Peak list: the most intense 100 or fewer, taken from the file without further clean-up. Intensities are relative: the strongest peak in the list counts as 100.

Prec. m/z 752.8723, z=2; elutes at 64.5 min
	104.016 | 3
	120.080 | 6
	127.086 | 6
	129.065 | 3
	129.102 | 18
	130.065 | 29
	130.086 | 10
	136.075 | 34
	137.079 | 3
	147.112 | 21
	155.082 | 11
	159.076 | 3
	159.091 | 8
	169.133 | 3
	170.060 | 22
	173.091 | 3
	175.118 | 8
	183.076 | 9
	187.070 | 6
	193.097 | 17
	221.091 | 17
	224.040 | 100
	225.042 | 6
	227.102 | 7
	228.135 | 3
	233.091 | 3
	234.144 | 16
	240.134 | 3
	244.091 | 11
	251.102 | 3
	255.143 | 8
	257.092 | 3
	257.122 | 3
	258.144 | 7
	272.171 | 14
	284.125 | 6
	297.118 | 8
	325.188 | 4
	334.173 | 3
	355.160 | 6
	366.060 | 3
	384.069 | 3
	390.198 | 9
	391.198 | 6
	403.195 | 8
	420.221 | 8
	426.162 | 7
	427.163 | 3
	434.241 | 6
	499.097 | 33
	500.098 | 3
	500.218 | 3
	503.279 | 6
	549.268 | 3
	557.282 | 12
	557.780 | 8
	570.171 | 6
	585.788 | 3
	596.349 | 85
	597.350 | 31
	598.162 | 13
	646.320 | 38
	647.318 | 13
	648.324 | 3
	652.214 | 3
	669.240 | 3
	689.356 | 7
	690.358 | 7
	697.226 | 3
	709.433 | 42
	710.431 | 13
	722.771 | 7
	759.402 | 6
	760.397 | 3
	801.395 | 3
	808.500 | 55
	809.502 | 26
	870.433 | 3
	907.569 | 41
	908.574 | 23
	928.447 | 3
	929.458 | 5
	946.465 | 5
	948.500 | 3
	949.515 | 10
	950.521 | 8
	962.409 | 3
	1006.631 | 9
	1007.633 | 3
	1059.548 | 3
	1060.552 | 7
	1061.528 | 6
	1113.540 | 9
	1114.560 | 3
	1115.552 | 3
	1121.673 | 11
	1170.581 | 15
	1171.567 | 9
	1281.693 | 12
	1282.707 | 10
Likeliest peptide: GYLGPEQLPDC[Propionamide]LK picked at isotope +1
Confidence in the match: 0.85
Also possible: n/a
Theoretical neutral mass: 1502.7439 Da
Share of listed intensity explained: 20%
Observed mass: 1503.730 Da (M+1 peak)
Fragment matches:
mz,ion
147.112,y1+
434.241,y3+
549.268,y4+
646.320,y5+
759.402,y6+
557.282,y9++
1170.581,y10+
585.788,y10++
221.091,b2+
334.173,b3+
129.102,y1-H2O+
130.086,y1-NH3+
870.433,y7-NH3+
193.097,a2+
136.075,imm. Y
137.079,imm. Y isotope
557.780,y9++ isotope
647.318,y5+ isotope
648.324,y5+ 2nd isotope

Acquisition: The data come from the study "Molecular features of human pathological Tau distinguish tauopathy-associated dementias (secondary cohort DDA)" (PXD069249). In terms of species, the sample is from Homo sapiens. Digestion of the proteins employed trypsin. MS2 spectra: HCD, acquired on Q Exactive HF.